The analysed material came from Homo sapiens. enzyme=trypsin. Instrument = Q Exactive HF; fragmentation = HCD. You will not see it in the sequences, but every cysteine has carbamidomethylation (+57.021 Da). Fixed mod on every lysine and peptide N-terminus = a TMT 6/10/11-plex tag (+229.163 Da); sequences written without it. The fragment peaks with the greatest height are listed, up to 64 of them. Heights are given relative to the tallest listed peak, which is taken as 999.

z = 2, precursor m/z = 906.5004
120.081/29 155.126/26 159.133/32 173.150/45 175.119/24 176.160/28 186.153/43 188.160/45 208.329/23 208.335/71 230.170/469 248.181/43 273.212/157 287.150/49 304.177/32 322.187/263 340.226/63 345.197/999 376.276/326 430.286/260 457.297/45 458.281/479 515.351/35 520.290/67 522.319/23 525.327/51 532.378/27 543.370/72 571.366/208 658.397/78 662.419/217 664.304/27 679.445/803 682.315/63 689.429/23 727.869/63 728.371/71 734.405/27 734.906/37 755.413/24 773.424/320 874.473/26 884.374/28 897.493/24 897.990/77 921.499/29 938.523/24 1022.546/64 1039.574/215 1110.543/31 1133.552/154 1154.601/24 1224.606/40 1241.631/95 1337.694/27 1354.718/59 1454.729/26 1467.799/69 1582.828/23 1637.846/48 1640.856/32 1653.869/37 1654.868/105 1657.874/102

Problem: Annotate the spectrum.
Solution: 376.276 (y1), 532.378 (y2), 679.445 (y3), 938.523 (y6), 1039.574 (y7), 520.290 (y7²⁺), 1154.601 (y8), 1241.631 (y9), 1354.718 (y10), 1467.799 (y11), 734.405 (y11²⁺), 345.197 (b1), 458.281 (b2), 571.366 (b3), 658.397 (b4), 773.424 (b5), 874.473 (b6), 1133.552 (b9), 515.351 (y2-NH3), 662.419 (y3-NH3), 921.499 (y6-NH3), 1022.546 (y7-NH3), 1224.606 (y9-NH3), 1337.694 (y10-NH3), 755.413 (b5-H2O), 430.286 (a2), 543.370 (a3), 897.493 (precursor-H2O²⁺), 897.990 (precursor-NH3²⁺), 304.177 (int FR), 120.081 (immonium F), 230.170 (whole tag), 734.906 (y11²⁺ M+1)

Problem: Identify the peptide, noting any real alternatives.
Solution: DIISDTSGDFRK (firm, 99%)

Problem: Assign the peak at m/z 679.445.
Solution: Ion: y3. m/z: 679.445. Corresponds to the last 3 residues (FRK), charge 1+.

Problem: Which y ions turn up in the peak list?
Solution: y1, y2, y3, y6, y7, y8, y9, y10 and y11.

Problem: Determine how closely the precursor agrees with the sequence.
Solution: theoretical_mz=906.4988; error=+1.8 ppm.

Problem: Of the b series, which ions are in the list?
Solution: b1, b2, b3, b4, b5, b6 and b9.